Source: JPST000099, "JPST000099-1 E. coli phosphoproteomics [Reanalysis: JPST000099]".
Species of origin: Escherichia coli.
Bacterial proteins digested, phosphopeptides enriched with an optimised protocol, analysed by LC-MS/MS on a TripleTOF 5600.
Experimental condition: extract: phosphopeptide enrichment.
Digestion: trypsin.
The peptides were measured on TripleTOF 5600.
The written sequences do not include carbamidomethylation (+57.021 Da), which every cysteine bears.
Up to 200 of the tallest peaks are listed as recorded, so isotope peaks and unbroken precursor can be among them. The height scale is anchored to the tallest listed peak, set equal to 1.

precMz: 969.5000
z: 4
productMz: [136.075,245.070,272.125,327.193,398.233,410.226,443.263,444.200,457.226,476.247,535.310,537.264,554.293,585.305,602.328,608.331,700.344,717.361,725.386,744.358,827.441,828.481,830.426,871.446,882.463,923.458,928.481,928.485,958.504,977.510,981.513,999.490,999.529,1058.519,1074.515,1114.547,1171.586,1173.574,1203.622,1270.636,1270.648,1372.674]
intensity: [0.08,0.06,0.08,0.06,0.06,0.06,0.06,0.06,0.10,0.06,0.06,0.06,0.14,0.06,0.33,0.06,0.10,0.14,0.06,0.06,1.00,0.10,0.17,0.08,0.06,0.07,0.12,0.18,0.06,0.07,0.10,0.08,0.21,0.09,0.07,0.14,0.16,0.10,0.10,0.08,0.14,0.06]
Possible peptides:
* SGPLAQYIVEDIYVSGVKEENITVVGDATPQPSSVGR (90%)
PTMs: none | Formula: C170H272N44O59 | Calculated mass: 3873.9636 Da | Intensity explained: 66% | Backbone bonds with an ion: 11 of 36 | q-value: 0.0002 | Neutral mass: 3873.971 Da
Explained peaks: 602.328: y6; 827.441: y8; 928.485: y9; 999.529: y10; 1114.547: y11; 1171.586: y12; 1270.636: y13; 554.293: b6; 717.361: b7; 830.426: b8; 1173.574: b11; 585.305: y6-NH3; 981.513: y10-H2O; 537.264: b6-NH3; 700.344: b7-NH3; 272.125: internal VGD; 457.226: internal IVED; 476.247: internal LAQY; 136.075: imm Y